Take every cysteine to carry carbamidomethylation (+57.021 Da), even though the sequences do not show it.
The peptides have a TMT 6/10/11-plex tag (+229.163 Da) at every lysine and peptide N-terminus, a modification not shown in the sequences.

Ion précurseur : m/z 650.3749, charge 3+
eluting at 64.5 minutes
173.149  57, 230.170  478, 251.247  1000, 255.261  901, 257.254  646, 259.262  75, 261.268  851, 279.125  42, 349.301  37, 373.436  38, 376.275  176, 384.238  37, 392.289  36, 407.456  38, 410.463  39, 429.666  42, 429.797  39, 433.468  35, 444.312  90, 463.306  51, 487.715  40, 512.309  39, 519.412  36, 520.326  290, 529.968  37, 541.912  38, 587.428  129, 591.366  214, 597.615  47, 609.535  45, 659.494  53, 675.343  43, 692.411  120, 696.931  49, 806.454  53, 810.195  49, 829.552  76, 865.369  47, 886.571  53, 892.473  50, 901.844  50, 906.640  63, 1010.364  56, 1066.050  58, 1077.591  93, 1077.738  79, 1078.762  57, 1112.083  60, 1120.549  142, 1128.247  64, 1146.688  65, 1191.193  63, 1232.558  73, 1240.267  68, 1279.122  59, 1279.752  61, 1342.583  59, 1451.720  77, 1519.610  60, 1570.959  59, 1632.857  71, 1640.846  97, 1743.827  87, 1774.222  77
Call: KIEGPCNTAGSK (high, 99%)
Modifications: only the fixed ones | Calculated mass: 1948.1020 Da | Precursor mass error: +0.4 ppm | Protein match: Cilia- and flagella-associated protein 161 (MGAL_10B009340, A0A8B6F3H7) | Location: 109-120 | Taxon: Mytilus galloprovincialis | Precursor neutral mass: 1948.103 Da | Stretches of unproven order: I2-E3, P5-C6
Fragment assignments: 230.17 [tag ion] | 376.28 [y1] | 463.31 [y2] | 520.33 [y3] | 587.43 [b1] | 591.37 [y4] | 692.41 [y5] | 806.45 [y6] | 829.55 [b3] | 886.57 [b4] | 1120.55 [y9]

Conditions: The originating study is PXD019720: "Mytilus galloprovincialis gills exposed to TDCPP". Organism of origin: Mytilus galloprovincialis. Recorded for this sample: run type: fraction series; material: gills; mixed conditions: control, solvent control (acetone) and TDCPP 10 µg/L at 7 and 28 days; extract: high pH reversed-phase peptide fraction; fraction: fraction 6. Protease: trypsin. The mass spectrometer used for acquisition was LTQ Orbitrap Elite.